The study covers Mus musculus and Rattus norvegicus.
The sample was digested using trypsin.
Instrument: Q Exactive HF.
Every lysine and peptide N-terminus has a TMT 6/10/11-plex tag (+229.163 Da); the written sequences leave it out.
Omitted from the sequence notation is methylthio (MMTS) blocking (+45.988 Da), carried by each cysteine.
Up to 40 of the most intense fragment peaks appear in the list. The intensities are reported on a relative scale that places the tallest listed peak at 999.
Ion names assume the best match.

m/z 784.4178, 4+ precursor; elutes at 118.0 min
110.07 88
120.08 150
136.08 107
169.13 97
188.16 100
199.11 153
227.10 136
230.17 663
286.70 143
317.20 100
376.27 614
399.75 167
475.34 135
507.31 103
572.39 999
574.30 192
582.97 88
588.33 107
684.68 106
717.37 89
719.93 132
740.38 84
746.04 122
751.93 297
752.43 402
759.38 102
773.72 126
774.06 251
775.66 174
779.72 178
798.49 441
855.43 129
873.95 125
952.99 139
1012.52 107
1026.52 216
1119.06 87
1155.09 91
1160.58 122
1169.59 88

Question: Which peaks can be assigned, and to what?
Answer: 376.27 = y1 | 475.34 = y2 | 572.39 = y3 | 286.70 = y3²⁺ | 798.49 = y5 | 399.75 = y5²⁺ | 317.20 = b1 | 588.33 = b7²⁺ | 873.95 = b12²⁺ | 582.97 = b12³⁺ | 952.99 = b14²⁺ | 1026.52 = b15²⁺ | 684.68 = b15³⁺ | 746.04 = b17³⁺ | 779.72 = b18³⁺ | 1160.58 = b18-NH3²⁺ | 199.11 = int TP | 227.10 = int PE | 120.08 = imm. F | 230.17 = tag ion

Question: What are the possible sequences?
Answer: SLGKDSEGRNEDASFPSTPEPVK (confidence 99%)

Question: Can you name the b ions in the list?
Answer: b1, b7, b12, b14, b15, b17 and b18.